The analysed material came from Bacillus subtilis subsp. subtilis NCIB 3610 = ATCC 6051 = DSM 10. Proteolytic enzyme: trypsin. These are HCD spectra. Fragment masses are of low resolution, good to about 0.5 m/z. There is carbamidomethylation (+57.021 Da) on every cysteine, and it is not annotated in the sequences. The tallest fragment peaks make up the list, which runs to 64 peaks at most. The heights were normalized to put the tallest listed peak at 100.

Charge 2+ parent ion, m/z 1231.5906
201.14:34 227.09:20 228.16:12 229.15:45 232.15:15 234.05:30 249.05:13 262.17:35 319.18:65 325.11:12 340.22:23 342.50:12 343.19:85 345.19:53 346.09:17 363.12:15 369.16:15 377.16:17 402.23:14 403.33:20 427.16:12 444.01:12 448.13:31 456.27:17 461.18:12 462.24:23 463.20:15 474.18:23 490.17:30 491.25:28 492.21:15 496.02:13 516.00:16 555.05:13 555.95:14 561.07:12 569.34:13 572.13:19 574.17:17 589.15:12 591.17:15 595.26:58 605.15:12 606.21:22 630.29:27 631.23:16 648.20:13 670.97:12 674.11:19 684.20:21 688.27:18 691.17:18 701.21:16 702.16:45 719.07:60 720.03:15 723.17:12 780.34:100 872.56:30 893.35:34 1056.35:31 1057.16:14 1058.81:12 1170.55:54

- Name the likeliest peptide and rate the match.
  {"DINFTGAPEISFNYLGQFESGR": "99%"}

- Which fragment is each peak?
  780.34 [y7], 343.19 [b3], 319.18 [y3], 719.07 [b7], 595.26 [y5], 1170.55 [y10], 229.15 [b2], 893.35 [y8], 201.14 [a2], 448.13 [y4], 1056.35 [y9], 490.17 [b4], 872.56 [y15^2+], 630.29 [b6-18], 462.24 [a4], 574.17 [b5-17], 701.21 [b7-18], 232.15 [y2], 720.03 [b7 13C], 591.17 [b5], 1057.16 [y9 13C], 648.20 [b6], 723.17 [y6], 325.11 [b3-18]

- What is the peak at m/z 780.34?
  Assignment for m/z 780.34: y7, i.e. the last 7 residues (GQFESGR), charge 1+.